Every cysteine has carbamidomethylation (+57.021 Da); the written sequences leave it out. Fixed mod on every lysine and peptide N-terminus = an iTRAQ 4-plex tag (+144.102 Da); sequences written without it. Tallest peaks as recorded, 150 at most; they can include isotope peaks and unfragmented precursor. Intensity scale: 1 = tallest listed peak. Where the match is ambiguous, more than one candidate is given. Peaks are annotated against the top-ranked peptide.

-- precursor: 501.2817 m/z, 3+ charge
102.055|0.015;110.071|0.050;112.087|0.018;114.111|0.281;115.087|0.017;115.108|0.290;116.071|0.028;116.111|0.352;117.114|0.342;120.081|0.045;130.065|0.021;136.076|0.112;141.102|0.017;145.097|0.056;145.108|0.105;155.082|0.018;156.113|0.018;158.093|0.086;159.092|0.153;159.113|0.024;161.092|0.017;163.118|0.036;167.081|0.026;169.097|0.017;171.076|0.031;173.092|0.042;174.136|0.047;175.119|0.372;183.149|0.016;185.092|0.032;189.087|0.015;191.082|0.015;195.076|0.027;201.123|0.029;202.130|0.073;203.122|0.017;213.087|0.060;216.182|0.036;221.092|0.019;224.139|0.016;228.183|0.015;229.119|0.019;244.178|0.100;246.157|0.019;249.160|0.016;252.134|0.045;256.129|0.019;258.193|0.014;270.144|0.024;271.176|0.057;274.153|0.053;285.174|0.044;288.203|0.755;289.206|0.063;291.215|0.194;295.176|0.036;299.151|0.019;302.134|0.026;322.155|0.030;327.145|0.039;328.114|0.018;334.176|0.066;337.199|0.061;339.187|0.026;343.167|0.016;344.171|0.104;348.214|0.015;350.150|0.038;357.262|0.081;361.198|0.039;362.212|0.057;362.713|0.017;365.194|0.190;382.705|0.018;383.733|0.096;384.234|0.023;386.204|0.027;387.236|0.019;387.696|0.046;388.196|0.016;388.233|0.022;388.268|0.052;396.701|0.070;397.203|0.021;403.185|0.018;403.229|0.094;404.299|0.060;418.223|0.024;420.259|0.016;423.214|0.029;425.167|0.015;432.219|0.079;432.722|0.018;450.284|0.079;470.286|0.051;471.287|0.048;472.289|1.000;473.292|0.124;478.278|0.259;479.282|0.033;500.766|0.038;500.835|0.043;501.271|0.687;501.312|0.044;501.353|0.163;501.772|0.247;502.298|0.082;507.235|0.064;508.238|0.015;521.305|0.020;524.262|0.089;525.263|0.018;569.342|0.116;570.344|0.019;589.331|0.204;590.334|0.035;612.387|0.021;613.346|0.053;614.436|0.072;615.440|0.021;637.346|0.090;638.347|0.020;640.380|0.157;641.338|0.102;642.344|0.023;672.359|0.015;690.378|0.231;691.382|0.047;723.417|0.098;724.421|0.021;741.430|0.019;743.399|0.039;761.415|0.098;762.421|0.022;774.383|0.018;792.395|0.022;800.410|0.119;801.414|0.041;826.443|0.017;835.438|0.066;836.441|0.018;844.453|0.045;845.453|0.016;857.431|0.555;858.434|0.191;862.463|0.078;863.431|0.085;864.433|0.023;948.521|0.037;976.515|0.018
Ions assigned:
R-NH3 immonium: 112.087
reporter ion: 114.111
reporter ion: 115.108
reporter ion: 116.111
reporter ion: 117.114
int(PA-CO): 141.102
int(AT-CO): 145.097
tag ion: 145.108
int(AT-H2O): 155.082
y1-NH3: 158.093
int(TS-CO): 161.092
int(PA): 169.097
int(TS-H2O): 171.076
int(AT): 173.092
y1: 175.119
int(DP-CO): 185.092
int(TS): 189.087
int(ID-CO): 201.123
int(DP): 213.087
a1: 216.182
int(ID): 229.119
b1: 244.178
int(PAT-H2O): 252.134
int(PAT): 270.144
y2-NH3: 271.176
y2: 288.203
y2 M+1: 289.206
int(SVD): 302.134
b2: 357.262
y3-NH3: 386.204
int(TSVD): 403.185
y3: 403.229
b3: 472.289
b3 M+1: 473.292
b4: 569.342
b4 M+1: 570.344
y5: 589.331
y5 M+1: 590.334
a5: 612.387
b5: 640.380
y6: 690.378
y6 M+1: 691.382
b6-H2O: 723.417
b6-H2O M+1: 724.421
b6: 741.430
y7-H2O: 743.399
y7: 761.415
y7 M+1: 762.421
y8-H2O: 844.453
y8-H2O M+1: 845.453
y8: 862.463
Proposed peptide: VIDPATATSVDLR (confidence 0.99)
PTMs: only the fixed ones | Calculated mass: 1500.8270 Da | Explained intensity: 49% | Cleavages seen: 11 of 12 | Order taken from the database: S9-V10

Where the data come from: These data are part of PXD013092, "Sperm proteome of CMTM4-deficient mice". The sample is from Mus musculus. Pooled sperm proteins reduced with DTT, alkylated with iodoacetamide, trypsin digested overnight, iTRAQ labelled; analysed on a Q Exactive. Sample conditions: material: sperm; itraq mix: Cmtm4 knockout and wild type. For digestion, trypsin was used. Measurements were performed with Q Exactive as the instrument.